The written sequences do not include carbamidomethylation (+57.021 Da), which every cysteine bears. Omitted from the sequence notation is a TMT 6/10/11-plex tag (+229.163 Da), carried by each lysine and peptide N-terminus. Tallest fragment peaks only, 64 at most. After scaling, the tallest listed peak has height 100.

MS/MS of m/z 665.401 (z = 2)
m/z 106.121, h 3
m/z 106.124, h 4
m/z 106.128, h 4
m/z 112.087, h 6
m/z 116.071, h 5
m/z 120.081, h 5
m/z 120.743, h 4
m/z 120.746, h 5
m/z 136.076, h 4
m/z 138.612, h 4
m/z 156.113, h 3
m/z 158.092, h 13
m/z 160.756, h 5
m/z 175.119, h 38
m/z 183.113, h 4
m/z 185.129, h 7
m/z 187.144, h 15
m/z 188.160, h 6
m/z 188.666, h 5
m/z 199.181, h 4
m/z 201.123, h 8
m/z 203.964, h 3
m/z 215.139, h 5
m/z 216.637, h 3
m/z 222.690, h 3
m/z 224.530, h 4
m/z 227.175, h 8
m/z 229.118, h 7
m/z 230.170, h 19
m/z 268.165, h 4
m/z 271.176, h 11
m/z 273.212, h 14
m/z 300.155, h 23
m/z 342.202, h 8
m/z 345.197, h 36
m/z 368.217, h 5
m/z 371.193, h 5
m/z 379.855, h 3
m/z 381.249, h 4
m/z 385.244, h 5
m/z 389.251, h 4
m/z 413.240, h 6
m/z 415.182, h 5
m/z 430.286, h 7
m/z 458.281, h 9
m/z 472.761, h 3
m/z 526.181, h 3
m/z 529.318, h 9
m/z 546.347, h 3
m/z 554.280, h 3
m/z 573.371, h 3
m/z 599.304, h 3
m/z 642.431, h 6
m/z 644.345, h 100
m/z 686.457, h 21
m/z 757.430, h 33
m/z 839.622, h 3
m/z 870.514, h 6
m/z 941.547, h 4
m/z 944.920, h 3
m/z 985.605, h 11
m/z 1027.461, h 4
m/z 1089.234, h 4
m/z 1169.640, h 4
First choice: DLADLLATLR
Confidence: very high
Lower-ranked matches: n/a
Calculated mass: 1328.7867 Da; Cleavages seen: 8 of 9; Neutral mass: 1328.787 Da
Identified fragments: 644.345 b4, 175.119 y1, 345.197 b1, 757.430 b5, 300.155 int. LAD, 686.457 y6, 230.170 tag ion, 187.144 int. TL-CO, 158.092 y1-NH3, 985.605 y9, 271.176 y2-NH3, 529.318 b3, 458.281 b2, 227.175 int. LL, 201.123 int. DL-CO, 342.202 int. DLL, 185.129 int. LA, 229.118 int. DL, 430.286 a2, 413.240 int. LADL, 870.514 b6, 112.087 imm(R-NH3), 215.139 int. TL, 199.181 int. LL-CO, 941.547 b7, 389.251 y3, 573.371 y5

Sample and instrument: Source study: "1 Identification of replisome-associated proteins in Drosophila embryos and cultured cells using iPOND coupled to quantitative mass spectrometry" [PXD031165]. This one is from Drosophila melanogaster. Sample details: material: whole embryos; time: 3-5 h after egg laying (post-MZT); extract: iPOND streptavidin pull-down of EdU-labelled nascent chromatin; multiplexed conditions: EdU pulse and thymidine chase replicates. The proteins had been digested by trypsin. Fragmentation used: HCD.